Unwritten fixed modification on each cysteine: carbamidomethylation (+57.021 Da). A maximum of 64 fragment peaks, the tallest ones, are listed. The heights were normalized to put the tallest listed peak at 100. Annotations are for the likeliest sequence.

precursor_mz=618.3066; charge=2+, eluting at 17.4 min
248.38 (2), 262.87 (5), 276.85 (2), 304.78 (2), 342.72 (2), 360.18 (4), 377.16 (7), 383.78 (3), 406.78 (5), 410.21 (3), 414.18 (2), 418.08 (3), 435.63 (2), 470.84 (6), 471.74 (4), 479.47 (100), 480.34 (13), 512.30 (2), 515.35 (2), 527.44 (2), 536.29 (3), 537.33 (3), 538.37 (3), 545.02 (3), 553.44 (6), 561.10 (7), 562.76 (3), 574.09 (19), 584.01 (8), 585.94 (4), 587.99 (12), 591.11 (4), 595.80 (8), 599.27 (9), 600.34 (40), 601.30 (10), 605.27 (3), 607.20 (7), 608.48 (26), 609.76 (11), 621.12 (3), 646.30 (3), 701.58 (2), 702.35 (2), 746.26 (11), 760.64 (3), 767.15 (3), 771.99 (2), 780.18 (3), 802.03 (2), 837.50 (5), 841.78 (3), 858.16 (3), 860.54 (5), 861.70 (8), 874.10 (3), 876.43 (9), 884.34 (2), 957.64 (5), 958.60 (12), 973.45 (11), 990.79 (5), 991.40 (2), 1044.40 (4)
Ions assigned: b3 = 377.16, y5-18 = 599.27, y5-17 = 600.34, y6 = 746.26, b7 = 876.43, y8 = 973.45, b9-17 = 1044.40
Peptide candidates:
  VYNLEQENAR - 0.95
Formula: C52H82N16O19
Monoisotopic mass: 1234.5942 Da
Error: +3.6 ppm
Explained intensity: 19%
Backbone bonds with an ion: 4 of 9
Protein match: Cell shape-determining protein MreC (C8U37_101154, A0A2T5IR64)
Residues: 94-103
Organism: Trichococcus patagoniensis
Measured neutral mass: 1234.599 Da

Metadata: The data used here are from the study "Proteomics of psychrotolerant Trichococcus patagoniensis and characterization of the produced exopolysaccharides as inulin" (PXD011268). Organism: Trichococcus patagoniensis. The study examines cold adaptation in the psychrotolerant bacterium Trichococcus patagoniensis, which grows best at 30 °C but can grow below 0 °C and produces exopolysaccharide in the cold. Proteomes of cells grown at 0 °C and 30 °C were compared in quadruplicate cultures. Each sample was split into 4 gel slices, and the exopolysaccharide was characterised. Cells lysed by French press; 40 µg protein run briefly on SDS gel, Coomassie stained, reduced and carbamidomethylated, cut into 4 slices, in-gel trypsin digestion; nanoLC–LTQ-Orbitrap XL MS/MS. Conditions of this sample: strain: DSM 18806T; material: cells; treatment: growth at 30 °C; extract: French press lysate, in-gel tryptic digest; fraction: gel slice c. Digest: trypsin. Dissociation method: CID. Fragments were measured at unit resolution, so match them within 0.5 m/z.